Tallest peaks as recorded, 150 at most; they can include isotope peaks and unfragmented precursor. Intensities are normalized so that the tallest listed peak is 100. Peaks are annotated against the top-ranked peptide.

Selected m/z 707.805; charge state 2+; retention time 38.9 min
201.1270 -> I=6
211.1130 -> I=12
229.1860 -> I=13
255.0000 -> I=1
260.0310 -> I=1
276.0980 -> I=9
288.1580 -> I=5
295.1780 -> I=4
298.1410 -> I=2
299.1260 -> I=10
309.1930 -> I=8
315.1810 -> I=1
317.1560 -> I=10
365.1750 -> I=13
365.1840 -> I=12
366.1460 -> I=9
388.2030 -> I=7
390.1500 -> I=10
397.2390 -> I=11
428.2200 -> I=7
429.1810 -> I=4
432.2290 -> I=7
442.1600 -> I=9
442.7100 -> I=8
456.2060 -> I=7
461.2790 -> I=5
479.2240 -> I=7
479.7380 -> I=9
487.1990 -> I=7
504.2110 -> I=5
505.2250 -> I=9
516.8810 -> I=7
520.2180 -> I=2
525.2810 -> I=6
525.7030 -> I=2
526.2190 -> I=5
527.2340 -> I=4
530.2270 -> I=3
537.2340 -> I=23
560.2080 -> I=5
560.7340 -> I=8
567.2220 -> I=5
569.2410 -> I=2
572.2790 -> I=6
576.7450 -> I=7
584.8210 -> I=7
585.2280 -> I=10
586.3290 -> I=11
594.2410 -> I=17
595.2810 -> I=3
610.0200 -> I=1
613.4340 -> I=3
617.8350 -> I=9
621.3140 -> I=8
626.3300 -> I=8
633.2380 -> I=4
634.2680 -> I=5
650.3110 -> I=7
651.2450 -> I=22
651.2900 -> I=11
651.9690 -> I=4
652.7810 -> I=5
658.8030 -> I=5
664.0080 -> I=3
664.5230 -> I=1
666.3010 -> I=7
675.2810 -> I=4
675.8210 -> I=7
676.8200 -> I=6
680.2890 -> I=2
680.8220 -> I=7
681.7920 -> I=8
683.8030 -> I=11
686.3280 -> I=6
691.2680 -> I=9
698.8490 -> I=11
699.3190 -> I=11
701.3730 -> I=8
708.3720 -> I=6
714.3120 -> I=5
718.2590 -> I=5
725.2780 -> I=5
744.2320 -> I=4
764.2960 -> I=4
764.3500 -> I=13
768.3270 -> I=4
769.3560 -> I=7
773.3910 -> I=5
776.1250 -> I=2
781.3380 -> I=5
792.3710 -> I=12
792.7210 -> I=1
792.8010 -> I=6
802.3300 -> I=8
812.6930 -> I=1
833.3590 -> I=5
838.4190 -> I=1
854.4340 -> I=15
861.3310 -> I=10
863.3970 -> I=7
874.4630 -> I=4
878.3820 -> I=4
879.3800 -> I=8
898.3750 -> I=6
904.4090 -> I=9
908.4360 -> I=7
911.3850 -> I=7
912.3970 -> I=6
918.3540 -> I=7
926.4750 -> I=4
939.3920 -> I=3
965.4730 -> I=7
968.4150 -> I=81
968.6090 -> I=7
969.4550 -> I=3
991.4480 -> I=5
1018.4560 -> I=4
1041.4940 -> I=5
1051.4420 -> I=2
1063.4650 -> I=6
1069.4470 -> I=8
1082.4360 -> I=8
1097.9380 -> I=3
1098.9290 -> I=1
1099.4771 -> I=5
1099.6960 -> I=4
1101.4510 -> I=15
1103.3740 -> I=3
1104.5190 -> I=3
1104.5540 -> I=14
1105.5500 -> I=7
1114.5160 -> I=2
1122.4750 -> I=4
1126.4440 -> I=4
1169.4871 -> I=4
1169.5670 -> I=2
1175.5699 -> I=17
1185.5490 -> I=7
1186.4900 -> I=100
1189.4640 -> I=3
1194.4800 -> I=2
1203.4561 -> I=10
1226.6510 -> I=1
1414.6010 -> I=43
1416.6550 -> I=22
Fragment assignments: 1186.4900 y11, 968.4150 y9, 1414.6010 p, 537.2340 y5, 651.2450 b6, 764.3500 y7, 365.1840 y3, 585.2280 y11-NH3^2, 299.1260 b3-NH3, 861.3310 b8-NH3, 276.0980 int(SMG), 1082.4360 y10-NH3, 650.3110 y6, 911.3850 y8, 456.2060 y8^2, 918.3540 b9-NH3, 201.1270 a2, 504.2110 b5, 1099.4771 y10, 288.1580 a3, 878.3820 b8, 429.1810 b4-H2O, 633.2380 b6-H2O, 298.1410 b3-H2O
Peptide call: N[Deamidated]LSMGM[Oxidation]NLGN[Deamidated]MSK, strong
PTMs: deamidation on N1, oxidation on M6 and deamidation on N10; Chemical formula: C55H95N15O22S3; Monoisotopic mass: 1413.5938 Da; Share of listed intensity explained: 35%; Bond coverage: 8 of 12

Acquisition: Material from Arabidopsis thaliana was analysed. Digestion of the proteins employed trypsin. MS used: timsTOF Pro 2.